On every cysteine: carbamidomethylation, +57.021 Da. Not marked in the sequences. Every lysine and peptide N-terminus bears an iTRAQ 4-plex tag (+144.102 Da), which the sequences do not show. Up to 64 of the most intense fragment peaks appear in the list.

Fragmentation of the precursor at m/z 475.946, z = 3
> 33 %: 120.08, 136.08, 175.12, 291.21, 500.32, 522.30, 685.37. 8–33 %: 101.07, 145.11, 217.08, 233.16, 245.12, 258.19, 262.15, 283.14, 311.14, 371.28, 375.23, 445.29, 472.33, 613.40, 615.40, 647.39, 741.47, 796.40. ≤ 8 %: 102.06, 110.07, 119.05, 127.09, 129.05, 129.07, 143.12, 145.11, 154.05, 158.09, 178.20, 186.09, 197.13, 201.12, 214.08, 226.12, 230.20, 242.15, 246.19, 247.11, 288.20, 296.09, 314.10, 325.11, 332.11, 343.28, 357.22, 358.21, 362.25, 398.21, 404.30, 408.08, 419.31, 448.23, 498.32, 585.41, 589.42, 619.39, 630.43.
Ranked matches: {"LLELQYFISR": "99%"}
Modified residues: only the fixed ones
Chemical formula: C65[13C]3H108N15[15N]O17
Theoretical neutral mass: 1424.8149 Da
Intensity explained: 72%
Bonds covered: 9 of 9
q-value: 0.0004
Measured neutral mass: 1424.816 Da
Ions assigned: imm Q at 101.07, imm E at 102.06, imm F at 120.08, imm Y at 136.08, whole tag at 145.11, y1-NH3 at 158.09, y1 at 175.12, internal IS at 201.12, a1 at 230.20, internal LQ at 242.15, y2-NH3 at 245.12, b1 at 258.19, y2 at 262.15, internal YF-CO at 283.14, internal YF at 311.14, a2 at 343.28, y3-H2O at 357.22, y3-NH3 at 358.21, b2 at 371.28, y3 at 375.23, y6-H2O^2 at 398.21, a3 at 472.33, b3 at 500.32, y4 at 522.30, a4 at 585.41, b4 at 613.40, y5 at 685.37, b5 at 741.47, y6-NH3 at 796.40

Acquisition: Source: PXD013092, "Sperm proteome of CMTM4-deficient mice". Sample source (organism): Mus musculus. Recorded for this sample: material: sperm; itraq mix: Cmtm4 knockout and wild type. Proteolysis: trypsin. Source instrument: Q Exactive.